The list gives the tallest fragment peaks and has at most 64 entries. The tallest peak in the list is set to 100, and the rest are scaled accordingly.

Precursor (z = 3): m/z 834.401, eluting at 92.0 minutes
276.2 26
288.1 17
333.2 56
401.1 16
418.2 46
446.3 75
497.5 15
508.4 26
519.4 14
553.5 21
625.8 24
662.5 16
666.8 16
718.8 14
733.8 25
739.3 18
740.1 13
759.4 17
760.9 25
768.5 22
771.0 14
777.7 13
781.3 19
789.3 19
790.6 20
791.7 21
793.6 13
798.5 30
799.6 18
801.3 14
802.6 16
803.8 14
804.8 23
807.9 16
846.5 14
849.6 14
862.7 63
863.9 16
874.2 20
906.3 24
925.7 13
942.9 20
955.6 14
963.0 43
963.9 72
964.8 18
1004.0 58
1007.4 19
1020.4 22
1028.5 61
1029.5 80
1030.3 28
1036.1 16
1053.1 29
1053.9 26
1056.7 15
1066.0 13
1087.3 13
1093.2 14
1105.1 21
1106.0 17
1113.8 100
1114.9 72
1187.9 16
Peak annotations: 519.4 y5 | 739.3 y13^2 | 789.3 y14^2 | 862.7 y15^2 | 906.3 y16^2 | 963.0 y17^2 | 1028.5 y18^2 | 1113.8 y20^2 | 276.2 b2 | 446.3 b4 | 333.2 y3 or b3
Likeliest peptide: [Carbamidomethyl]-AM[Oxidation]GIMNSFVNDIFERIAGEASR
P(correct): 35%
Neutral mass: 2500.181 Da

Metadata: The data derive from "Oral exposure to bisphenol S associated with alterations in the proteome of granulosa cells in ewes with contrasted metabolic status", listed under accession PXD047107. The biological material was derived from Ovis aries. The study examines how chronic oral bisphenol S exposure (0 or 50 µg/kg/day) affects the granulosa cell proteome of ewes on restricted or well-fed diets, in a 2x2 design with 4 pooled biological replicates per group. The sample: strain: Ile-de-France; material: granulosa cells from preovulatory follicles; fraction: gel band 4. Peptides were generated by digestion with trypsin. Acquisition instrument: LTQ Orbitrap Velos. Expect fragment mass errors of up to 0.5 m/z.